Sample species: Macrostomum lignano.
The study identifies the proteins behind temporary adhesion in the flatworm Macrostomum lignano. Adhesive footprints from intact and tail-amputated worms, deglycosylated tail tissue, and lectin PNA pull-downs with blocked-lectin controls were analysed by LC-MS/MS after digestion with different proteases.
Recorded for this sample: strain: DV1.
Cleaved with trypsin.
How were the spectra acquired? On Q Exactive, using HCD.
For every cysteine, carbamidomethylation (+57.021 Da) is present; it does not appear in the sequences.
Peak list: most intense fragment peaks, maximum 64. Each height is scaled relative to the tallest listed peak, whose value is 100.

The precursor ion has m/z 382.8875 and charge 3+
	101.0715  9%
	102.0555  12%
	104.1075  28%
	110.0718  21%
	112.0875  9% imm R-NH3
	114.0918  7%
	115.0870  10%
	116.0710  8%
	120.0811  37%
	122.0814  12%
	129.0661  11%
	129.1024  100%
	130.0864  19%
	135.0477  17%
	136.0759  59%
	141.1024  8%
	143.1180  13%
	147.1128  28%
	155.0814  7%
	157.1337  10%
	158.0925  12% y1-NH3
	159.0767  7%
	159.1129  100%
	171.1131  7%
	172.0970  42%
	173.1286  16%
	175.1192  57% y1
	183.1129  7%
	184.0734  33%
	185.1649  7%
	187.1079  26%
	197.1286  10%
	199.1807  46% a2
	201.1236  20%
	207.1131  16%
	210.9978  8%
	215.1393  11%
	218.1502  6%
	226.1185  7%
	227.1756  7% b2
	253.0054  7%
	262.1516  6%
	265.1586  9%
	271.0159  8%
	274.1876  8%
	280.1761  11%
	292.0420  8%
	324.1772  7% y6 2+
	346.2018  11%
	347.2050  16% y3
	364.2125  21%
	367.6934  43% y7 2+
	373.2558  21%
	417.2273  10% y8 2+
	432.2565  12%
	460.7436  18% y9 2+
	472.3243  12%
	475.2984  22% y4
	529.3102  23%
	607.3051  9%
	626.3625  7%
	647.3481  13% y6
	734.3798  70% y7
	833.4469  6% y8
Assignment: LLSVSGDKTAR
Assignment confidence: 0.99
Chemical formula: C48H87N15O17 | Monoisotopic mass: 1145.6404 Da | Share of listed intensity explained: 27% | Bonds covered: 7 of 10 | Precursor neutral mass: 1145.641 Da | Stretches of unproven order: G6-D7, T9-A10